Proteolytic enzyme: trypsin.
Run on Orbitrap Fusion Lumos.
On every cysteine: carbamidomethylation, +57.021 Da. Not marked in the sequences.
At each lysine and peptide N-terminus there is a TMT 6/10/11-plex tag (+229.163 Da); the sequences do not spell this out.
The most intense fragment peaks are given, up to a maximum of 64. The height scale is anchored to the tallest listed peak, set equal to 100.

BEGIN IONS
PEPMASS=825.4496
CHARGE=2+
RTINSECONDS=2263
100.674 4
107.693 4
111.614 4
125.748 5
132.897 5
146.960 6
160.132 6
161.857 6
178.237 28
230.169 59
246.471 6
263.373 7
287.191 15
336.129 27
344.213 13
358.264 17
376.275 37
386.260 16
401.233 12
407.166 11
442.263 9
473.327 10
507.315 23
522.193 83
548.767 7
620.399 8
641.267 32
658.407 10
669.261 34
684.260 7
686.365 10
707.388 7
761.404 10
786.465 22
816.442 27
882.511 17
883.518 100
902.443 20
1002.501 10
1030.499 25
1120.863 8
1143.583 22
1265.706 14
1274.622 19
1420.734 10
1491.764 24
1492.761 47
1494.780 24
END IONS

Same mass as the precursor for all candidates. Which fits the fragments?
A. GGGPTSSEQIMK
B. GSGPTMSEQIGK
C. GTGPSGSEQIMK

A - GGGPTSSEQIMK. Per candidate, the matched b and y ions number 11 for A, 3 for B and 9 for C.

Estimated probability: 99%
Fragment matches:
* 230.169 = intact tag
* 287.191 = b1
* 344.213 = b2
* 358.264 = y1-H2O
* 376.275 = y1
* 401.233 = b3
* 507.315 = y2
* 620.399 = y3
* 686.365 = b6
* 816.442 = precursor-H2O++
* 902.443 = b8
* 1002.501 = a9
* 1030.499 = b9
* 1143.583 = b10
* 1274.622 = b11